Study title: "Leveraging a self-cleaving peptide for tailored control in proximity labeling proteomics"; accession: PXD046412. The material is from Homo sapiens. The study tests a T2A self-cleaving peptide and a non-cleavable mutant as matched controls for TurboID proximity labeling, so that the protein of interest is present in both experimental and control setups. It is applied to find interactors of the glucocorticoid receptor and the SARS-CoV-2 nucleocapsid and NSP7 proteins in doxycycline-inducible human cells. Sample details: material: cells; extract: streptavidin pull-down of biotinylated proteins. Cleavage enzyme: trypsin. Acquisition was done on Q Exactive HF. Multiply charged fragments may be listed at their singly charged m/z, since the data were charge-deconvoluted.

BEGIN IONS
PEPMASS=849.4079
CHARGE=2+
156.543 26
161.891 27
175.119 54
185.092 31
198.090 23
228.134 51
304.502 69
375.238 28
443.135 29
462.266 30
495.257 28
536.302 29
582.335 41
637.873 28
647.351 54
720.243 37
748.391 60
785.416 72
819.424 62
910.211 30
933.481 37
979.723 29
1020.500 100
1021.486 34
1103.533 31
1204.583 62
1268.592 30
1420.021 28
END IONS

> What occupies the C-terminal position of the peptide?
Residue: arginine (R).

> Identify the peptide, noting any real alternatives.
LNTTTM[Oxidation]SNATANSSIR 99%

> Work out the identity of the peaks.
| m/z | ion |
|---|---|
| 175.119 | y1 |
| 228.134 | b2 |
| 375.238 | y3 |
| 462.266 | y4 |
| 647.351 | y6 |
| 748.391 | y7 |
| 819.424 | y8 |
| 933.481 | y9 |
| 1020.500 | y10 |
| 1204.583 | y12-CH4SO |
| 1268.592 | y12 |